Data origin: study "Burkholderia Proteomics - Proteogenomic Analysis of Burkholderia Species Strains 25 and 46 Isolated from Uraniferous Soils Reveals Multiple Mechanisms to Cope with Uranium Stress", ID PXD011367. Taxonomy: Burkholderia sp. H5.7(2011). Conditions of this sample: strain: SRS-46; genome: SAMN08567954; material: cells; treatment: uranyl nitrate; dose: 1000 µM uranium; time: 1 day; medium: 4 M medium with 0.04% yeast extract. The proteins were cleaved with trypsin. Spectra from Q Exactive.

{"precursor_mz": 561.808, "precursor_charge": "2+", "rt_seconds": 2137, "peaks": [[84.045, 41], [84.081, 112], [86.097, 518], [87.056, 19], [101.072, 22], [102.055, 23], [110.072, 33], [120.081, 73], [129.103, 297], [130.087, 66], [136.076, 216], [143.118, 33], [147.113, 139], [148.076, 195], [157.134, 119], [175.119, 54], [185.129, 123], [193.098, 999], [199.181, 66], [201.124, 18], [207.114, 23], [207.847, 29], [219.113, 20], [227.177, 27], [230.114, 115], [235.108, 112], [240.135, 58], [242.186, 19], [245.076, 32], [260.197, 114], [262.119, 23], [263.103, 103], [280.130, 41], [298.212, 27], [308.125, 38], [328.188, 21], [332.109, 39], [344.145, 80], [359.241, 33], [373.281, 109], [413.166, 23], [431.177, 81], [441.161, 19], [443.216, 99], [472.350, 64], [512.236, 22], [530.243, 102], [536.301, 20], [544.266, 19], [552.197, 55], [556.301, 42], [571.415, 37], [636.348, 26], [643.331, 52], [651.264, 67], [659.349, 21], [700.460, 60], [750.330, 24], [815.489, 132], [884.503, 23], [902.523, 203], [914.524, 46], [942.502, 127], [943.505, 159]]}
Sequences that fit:
1. [+57.0215]-YSDEVVILK	strong, 85%
2. other	very weak, 15%
Calculated monoisotopic mass: 1121.5968 Da; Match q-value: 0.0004
Identified fragments: 147.113 is y1 +K | 260.197 is y2 +L | 373.281 is y3 +I | 472.350 is y4 +V | 571.415 is y5 +V | 700.460 is y6 +E | 815.489 is y7 +D | 902.523 is y8 +S | 308.125 is b2 +[+57.0215]-YS | 552.197 is b4 +DE | 651.264 is b5 +V | 750.330 is b6 +V | 129.103 is y1-18 | 130.087 is y1-17 | 242.186 is y2-18 | 884.503 is y8-18 | 193.098 is a1 | 280.130 is a2 | 199.181 is int. IL-28 | 227.177 is int. IL | 245.076 is int. DE | 328.188 is int. EVV | 332.109 is int. SDE | 344.145 is int. DEV | 431.177 is int. SDEV | 443.216 is int. DEVV | 84.045 is imm E-18 | 84.081 is imm K-17 | 86.097 is imm L/I | 102.055 is imm E | 136.076 is imm Y